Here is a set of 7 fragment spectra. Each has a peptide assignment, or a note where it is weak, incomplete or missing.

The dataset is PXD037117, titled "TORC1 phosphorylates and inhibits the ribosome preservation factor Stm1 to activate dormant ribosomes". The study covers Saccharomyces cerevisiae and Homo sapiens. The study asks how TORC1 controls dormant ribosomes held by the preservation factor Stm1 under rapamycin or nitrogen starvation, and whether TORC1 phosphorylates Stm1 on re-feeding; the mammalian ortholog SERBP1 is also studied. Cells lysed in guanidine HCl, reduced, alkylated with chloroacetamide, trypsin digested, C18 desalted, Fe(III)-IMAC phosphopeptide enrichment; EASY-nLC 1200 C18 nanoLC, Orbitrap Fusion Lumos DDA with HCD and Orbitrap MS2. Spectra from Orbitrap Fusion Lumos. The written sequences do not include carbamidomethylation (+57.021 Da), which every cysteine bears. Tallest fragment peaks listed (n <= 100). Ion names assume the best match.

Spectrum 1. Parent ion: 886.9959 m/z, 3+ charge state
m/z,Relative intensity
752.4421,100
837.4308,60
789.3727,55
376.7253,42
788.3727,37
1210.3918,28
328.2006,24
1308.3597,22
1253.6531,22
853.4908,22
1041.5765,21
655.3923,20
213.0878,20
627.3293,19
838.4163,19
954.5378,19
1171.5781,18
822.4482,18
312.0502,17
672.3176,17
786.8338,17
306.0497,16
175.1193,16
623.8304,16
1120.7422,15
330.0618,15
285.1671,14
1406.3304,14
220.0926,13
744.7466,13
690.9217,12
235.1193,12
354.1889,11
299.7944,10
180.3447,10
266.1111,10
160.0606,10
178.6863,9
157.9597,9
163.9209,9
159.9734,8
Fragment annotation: none made
Top candidate: none found

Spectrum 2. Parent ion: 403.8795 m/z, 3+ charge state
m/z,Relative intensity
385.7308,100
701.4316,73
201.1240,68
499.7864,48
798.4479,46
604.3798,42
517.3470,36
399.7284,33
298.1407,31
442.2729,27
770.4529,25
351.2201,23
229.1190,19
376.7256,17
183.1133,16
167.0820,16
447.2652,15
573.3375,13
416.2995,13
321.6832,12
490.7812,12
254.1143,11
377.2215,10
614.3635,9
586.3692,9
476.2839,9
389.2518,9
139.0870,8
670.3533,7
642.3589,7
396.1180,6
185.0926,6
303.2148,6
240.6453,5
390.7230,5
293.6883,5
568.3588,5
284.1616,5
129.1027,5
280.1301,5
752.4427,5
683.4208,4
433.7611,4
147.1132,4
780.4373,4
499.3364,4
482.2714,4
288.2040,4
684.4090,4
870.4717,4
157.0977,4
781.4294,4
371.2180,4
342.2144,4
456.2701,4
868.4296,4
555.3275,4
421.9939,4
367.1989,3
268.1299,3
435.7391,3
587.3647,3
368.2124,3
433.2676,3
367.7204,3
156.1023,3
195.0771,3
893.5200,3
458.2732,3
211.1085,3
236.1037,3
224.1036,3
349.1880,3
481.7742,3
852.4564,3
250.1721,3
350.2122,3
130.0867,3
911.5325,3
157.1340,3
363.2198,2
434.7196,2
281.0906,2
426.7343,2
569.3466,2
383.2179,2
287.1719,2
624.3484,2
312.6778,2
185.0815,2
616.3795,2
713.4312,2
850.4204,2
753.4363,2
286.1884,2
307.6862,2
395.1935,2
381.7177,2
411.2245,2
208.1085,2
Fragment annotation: 129.1027 = y1-H2O, 130.0867 = y1-NH3, 147.1132 = y1, 157.0977 = internal-PS-CO, 167.0820 = internal-PS-H2O, 185.0926 = internal-PS, 201.1240 = a2, 211.1085 = b2-H2O, 229.1190 = b2, 250.1721 = y4-H2O^2, 281.0906 = internal-IS[Phospho], 286.1884 = y2-NH3, 293.6883 = y5-H2O^2, 303.2148 = y2, 351.2201 = y6^2, 371.2180 = parent-H3PO4^3, 385.7308 = y7-H3PO4^2, 396.1180 = internal-DIS[Phospho], 411.2245 = b4-H3PO4, 416.2995 = y3, 434.7196 = y7^2, 442.2729 = y8-H3PO4^2, 458.2732 = internal-STLR, 499.3364 = y4-H2O, 499.7864 = y9-H3PO4^2, 517.3470 = y4, 555.3275 = internal-PSTLR, 586.3692 = y5-H2O, 587.3647 = y5-H2O iso1, 604.3798 = y5, 683.4208 = y6-H2O, 684.4090 = y6-NH3, 701.4316 = y6, 770.4529 = y7-H3PO4, 850.4204 = y7-H2O, 868.4296 = y7
Top candidate: IDIS[Phospho]PSTLRK (confidence 99%)
Residues whose order the peaks leave open: I1-D2

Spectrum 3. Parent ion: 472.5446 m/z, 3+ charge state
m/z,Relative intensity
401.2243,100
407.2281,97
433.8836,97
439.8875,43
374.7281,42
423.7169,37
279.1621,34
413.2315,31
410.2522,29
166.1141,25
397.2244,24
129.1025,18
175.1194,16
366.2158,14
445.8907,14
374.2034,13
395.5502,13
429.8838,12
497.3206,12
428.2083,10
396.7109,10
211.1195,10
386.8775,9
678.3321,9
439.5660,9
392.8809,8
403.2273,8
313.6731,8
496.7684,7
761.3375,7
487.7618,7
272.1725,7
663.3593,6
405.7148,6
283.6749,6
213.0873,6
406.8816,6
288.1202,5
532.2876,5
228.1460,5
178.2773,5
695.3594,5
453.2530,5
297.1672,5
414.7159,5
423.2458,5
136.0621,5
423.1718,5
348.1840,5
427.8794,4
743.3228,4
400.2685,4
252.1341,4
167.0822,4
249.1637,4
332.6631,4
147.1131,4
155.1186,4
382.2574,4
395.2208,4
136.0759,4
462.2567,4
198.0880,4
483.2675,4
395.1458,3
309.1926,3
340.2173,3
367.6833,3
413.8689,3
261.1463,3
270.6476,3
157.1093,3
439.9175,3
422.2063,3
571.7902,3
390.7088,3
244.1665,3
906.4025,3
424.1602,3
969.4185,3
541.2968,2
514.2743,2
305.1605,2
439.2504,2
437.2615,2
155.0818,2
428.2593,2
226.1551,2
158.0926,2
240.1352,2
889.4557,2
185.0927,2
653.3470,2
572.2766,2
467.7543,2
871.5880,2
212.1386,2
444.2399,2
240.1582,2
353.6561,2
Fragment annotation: 157.1093 = y1-H2O, 158.0926 = y1-NH3, 166.1141 = y2^2, 175.1194 = y1, 211.1195 = b2-NH3, 228.1460 = b2, 270.6476 = y4-NH3^2, 279.1621 = y4^2, 297.1672 = b3-H3PO4, 313.6731 = y5-H3PO4^2, 353.6561 = y5-H2O^2, 395.1458 = b3, 405.7148 = y7-H3PO4^2, 410.2522 = b4-H3PO4, 439.8875 = parent-H3PO4^3, 462.2567 = y8-H3PO4^2, 761.3375 = b7-H3PO4
Top candidate: ARS[Phospho]LPSS[Phospho]PERR (confidence 85%); or ARS[Phospho]LPS[Phospho]SPERR (confidence 10%)
Residues whose order the peaks leave open: A1-R2, L4-S7, P8-E9

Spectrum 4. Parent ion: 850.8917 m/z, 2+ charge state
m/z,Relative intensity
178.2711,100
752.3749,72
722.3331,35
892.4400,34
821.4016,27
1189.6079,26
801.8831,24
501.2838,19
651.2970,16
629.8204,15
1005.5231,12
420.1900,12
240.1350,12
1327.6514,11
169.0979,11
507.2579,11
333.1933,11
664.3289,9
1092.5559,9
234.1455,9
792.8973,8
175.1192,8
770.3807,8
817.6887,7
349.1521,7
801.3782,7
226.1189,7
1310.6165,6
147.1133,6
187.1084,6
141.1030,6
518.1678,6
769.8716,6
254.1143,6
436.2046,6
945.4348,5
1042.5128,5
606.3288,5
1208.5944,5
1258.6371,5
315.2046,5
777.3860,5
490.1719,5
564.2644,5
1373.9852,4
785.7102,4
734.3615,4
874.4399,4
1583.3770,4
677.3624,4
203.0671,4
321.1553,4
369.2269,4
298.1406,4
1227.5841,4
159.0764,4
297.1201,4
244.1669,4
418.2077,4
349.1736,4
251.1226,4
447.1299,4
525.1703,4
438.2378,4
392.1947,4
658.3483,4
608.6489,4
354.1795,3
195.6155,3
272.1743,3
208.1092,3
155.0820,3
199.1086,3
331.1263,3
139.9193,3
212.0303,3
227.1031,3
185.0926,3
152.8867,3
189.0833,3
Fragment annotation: 147.1133 = y1, 159.0764 = internal-SA, 169.0979 = b2-H2O, 185.0926 = internal-PS, 187.1084 = b2, 203.0671 = internal-SD, 234.1455 = y2, 240.1350 = b3-H2O, 331.1263 = internal-QSD, 349.1736 = y3, 436.2046 = y4, 564.2644 = y5, 629.8204 = y13-H3PO4^2, 651.2970 = y6, 722.3331 = y7, 752.3749 = y16-H3PO4^2, 821.4016 = y8, 892.4400 = y9, 1005.5231 = y10, 1092.5559 = y11, 1189.6079 = y12, 1258.6371 = y13-H3PO4
Top candidate: VSASS[Phospho]PSLAVASQSDSK (confidence 98%)
Residues whose order the peaks leave open: V1-S2, A3-S5

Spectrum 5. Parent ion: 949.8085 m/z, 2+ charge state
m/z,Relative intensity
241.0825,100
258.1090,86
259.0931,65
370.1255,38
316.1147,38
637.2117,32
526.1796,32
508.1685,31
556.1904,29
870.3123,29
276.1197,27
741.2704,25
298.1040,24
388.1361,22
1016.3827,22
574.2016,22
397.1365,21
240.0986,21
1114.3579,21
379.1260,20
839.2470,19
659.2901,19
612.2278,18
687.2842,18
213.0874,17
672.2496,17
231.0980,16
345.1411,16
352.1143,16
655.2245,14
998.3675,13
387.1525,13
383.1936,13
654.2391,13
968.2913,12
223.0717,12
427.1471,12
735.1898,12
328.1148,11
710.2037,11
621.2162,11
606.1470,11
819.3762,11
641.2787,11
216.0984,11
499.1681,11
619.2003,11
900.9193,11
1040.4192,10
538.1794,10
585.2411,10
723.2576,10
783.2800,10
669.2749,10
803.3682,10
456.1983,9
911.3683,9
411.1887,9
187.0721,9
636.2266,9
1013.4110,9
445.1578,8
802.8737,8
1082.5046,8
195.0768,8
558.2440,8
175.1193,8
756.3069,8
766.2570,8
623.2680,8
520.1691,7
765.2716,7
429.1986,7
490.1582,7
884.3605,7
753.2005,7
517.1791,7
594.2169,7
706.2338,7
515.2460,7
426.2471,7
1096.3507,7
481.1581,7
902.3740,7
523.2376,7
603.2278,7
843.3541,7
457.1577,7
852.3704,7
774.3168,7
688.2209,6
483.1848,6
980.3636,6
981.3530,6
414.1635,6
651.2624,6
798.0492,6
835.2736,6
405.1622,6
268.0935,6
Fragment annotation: 231.0980 = a2, 241.0825 = b2-H2O, 258.1090 = y2-H2O, 259.0931 = b2, 276.1197 = y2, 298.1040 = internal-EEG-H2O, 316.1147 = internal-EEG, 345.1411 = internal-SQE, 370.1255 = b3-H2O, 387.1525 = y3-H2O, 388.1361 = b3, 405.1622 = y3, 429.1986 = internal-EEGI, 445.1578 = internal-EEEG, 499.1681 = b4-H2O, 517.1791 = b4, 556.1904 = b5-H2O, 574.2016 = b5, 603.2278 = y5-H3PO4, 659.2901 = a6, 669.2749 = b6-H2O, 687.2842 = b6, 756.3069 = b7-H2O, 774.3168 = b7, 884.3605 = b8-H2O, 902.3740 = b8, 1013.4110 = b9-H2O, 1114.3579 = y9-H3PO4
Top candidate: EEEEGISQES[Phospho]S[Phospho]EEEQ (confidence 98%)
Residues whose order the peaks leave open: E9-E12, E14-Q15

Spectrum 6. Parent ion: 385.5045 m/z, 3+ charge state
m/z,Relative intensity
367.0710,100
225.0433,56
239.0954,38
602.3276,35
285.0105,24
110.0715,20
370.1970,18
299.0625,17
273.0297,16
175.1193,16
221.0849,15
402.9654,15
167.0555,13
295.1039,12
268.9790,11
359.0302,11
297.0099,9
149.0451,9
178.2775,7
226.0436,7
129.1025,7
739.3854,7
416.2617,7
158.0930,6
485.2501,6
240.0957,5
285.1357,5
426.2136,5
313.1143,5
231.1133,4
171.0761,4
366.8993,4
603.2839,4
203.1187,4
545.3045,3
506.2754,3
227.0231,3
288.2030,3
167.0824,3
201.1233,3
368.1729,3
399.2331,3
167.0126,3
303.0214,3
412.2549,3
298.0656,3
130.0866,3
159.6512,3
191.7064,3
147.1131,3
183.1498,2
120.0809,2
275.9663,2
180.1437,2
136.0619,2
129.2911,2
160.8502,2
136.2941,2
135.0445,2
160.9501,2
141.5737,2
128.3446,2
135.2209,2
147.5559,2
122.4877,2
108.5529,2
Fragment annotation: 110.0715 = H immonium, 120.0809 = F immonium, 158.0930 = y1-NH3, 171.0761 = b2-H3PO4, 175.1193 = y1, 288.2030 = y2, 370.1970 = y6^2, 399.2331 = y3-NH3, 416.2617 = y3, 485.2501 = y8-H3PO4^2, 545.3045 = y4, 602.3276 = y5, 739.3854 = y6
Top candidate: ST[Phospho]FHGEQLR (confidence 75%); or S[Phospho]TFHGEQLR (confidence 25%)

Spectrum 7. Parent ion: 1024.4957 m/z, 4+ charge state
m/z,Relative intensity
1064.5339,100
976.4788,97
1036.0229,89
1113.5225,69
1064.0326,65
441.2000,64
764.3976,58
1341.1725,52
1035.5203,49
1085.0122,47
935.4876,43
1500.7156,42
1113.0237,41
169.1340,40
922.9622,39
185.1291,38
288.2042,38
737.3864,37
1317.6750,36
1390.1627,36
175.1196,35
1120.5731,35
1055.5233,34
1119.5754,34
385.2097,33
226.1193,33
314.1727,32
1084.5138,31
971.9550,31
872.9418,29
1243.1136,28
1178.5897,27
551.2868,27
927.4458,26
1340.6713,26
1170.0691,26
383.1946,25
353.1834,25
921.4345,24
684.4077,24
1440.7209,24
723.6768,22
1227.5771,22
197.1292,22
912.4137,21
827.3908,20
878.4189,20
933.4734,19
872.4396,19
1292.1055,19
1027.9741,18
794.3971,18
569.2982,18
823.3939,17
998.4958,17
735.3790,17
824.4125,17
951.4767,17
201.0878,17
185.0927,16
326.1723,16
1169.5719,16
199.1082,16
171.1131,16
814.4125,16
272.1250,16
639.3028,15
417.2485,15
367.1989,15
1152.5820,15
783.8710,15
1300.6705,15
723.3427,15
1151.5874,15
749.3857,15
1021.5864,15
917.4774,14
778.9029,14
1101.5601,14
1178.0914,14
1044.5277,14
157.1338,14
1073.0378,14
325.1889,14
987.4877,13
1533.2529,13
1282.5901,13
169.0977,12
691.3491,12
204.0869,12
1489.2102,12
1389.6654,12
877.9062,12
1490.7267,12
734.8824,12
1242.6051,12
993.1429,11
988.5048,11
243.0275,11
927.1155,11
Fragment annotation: 157.1338 = a2, 169.0977 = internal-AP, 169.1340 = internal-PV-CO, 171.1131 = internal-LG, 175.1196 = y1, 185.0927 = internal-PS, 185.1291 = b2, 197.1292 = internal-PV, 199.1082 = internal-PT, 201.0878 = internal-AE, 226.1193 = internal-PQ, 272.1250 = internal-AEA, 288.2042 = y2, 314.1727 = b3, 326.1723 = internal-PVE, 353.1834 = internal-APSP, 367.1989 = b4-H2O, 383.1946 = internal-PTPS, 385.2097 = b4, 417.2485 = y3, 441.2000 = internal-PVED, 551.2868 = b6-H2O, 569.2982 = b6, 639.3028 = internal-PTPVED, 723.3427 = y19^3, 723.6768 = y19^3 iso1, 734.8824 = y13-H3PO4^2, 735.3790 = y13-H3PO4^2 iso1, 737.3864 = b8, 764.3976 = y6, 783.8710 = y13^2, 827.3908 = y14^2, 872.4396 = y16-H3PO4^2, 872.9418 = y16-H3PO4^2 iso1, 877.9062 = y15^2, 878.4189 = y15^2 iso1, 917.4774 = b10-H2O, 921.4345 = y16^2, 922.9622 = y17-H3PO4^2, 935.4876 = b10, 971.9550 = y17^2, 976.4788 = y8, 1035.5203 = y19-H3PO4^2, 1036.0229 = y19-H3PO4^2 iso1, 1064.0326 = y20-H3PO4^2, 1064.5339 = y20-H3PO4^2 iso1, 1084.5138 = y19^2, 1085.0122 = y19^2 iso1, 1101.5601 = b12-H2O, 1113.0237 = y20^2, 1113.5225 = y20^2 iso1, 1119.5754 = b12, 1120.5731 = y21-H3PO4^2, 1169.5719 = y21^2, 1170.0691 = y21^2 iso1, 1178.0914 = y22-H3PO4^2, 1178.5897 = y22-H3PO4^2 iso1, 1242.6051 = y23-H3PO4^2, 1243.1136 = y23-H3PO4^2 iso1, 1282.5901 = y23-H2O^2, 1317.6750 = b14, 1340.6713 = y25-H3PO4^2, 1341.1725 = y25-H3PO4^2 iso1, 1389.6654 = y25^2, 1390.1627 = y25^2 iso1
Top candidate: LAEAPSPAPTPSPTPVEDLGPQTSTSPGRLS[Phospho]PDFAEELR (confidence 98%)
Residues whose order the peaks leave open: L1-A2, P5-S6, P7-A8, P9-T10, P11-S12, P13-T14, P15-D18, P21-Q22, P27-S31, P32-D33, F34-E36